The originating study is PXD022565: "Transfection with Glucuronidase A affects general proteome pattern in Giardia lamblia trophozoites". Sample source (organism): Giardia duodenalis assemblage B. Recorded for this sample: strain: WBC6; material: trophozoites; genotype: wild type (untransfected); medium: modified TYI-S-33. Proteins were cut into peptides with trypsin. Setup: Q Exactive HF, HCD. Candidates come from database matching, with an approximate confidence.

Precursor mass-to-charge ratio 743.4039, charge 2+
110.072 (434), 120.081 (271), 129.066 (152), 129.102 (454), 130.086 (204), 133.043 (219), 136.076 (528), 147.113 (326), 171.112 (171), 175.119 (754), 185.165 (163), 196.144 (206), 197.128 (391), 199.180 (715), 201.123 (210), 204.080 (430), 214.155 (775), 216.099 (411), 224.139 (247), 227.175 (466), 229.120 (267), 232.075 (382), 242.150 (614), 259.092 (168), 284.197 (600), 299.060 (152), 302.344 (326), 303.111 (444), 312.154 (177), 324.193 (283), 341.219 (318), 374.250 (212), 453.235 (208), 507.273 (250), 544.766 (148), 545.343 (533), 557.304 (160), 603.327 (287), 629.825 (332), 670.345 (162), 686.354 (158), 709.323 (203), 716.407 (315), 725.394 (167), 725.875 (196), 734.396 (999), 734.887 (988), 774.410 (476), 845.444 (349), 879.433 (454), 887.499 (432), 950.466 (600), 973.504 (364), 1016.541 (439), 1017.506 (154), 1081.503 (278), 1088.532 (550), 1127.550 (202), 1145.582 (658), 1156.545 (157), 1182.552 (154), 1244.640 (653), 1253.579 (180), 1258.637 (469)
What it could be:
1. QLVEELNDLREK [90%]
Modifications: none
Formula: C63H108N18O23
Monoisotopic mass: 1484.7835 Da
Matched intensity: 38%
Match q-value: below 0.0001
Organism: Giardia duodenalis
Observed mass: 1484.793 Da
Order not fixed by the main ion series: Q1-L2, N7-D8, L9-E11
Interpreted peaks:
110.072 434 ?
120.081 271 ?
129.066 152 ?
129.102 454 y1-H2O
130.086 204 y1-NH3
133.043 219 ?
136.076 528 ?
147.113 326 y1
171.112 171 ?
175.119 754 ?
185.165 163 ?
196.144 206 ?
197.128 391 ?
199.180 715 ?
201.123 210 ?
204.080 430 ?
214.155 775 a2
216.099 411 ?
224.139 247 b2-H2O
227.175 466 ?
229.120 267 ?
232.075 382 ?
242.150 614 b2
259.092 168 ?
284.197 600 ?
299.060 152 ?
302.344 326 ?
303.111 444 ?
312.154 177 ?
324.193 283 b3-NH3
341.219 318 b3
374.250 212 ?
453.235 208 b4-NH3
507.273 250 ?
544.766 148 ?
545.343 533 y4
557.304 160 ?
603.327 287 ?
629.825 332 ?
670.345 162 b11++
686.354 158 ?
709.323 203 ?
716.407 315 ?
725.394 167 ?
725.875 196 ?
734.396 999 parent-H2O++
734.887 988 parent-NH3++
774.410 476 y6
845.444 349 ?
879.433 454 ?
887.499 432 y7
950.466 600 ?
973.504 364 ?
1016.541 439 y8
1017.506 154 ?
1081.503 278 ?
1088.532 550 ?
1127.550 202 ?
1145.582 658 y9
1156.545 157 ?
1182.552 154 ?
1244.640 653 y10
1253.579 180 ?
1258.637 469 ?